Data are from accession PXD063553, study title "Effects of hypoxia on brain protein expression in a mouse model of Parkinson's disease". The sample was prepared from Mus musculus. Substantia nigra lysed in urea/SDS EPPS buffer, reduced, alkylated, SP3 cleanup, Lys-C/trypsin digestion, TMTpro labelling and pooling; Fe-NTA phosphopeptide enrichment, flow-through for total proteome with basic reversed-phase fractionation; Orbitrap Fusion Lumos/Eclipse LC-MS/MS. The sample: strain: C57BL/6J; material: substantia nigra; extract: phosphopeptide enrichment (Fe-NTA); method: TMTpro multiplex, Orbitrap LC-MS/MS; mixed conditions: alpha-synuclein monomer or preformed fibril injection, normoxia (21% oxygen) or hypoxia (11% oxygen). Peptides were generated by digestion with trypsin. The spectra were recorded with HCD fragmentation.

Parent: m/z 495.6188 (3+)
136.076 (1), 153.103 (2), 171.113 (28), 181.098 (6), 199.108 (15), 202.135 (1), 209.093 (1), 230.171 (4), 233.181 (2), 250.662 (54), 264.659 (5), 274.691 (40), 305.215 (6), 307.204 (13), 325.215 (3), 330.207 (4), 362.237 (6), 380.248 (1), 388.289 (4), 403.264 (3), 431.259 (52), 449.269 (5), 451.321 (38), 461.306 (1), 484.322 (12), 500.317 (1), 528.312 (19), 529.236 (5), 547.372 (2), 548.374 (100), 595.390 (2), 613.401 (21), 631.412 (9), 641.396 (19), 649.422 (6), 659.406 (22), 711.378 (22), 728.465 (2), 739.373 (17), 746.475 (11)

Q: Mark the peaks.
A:
* 451.32 = y1 +K(+304.21)
* 548.37 = y2 +P
* 274.69 = y2 2+
* 649.42 = y3 +T
* 325.22 = y3 2+
* 746.48 = y4 +P
* 362.24 = b1 +(+304.21)-G
* 529.24 = b2 +S(+79.97)
* 739.37 = b4 +PL
* 631.41 = y3-H2O
* 728.47 = y4-H2O
* 431.26 = b2-H3PO4
* 528.31 = b3-H3PO4
* 641.40 = b4-H3PO4
* 711.38 = a4
* 171.11 = internal PT-CO
* 181.10 = internal PT-H2O
* 199.11 = internal PT
* 305.22 = tag ion

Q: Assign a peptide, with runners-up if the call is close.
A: (+304.21)-GS(+79.97)PLPTPK(+304.21) 99%

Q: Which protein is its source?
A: Serine/threonine-protein kinase BRSK2 (Brsk2, Q69Z98), residues 439 to 446.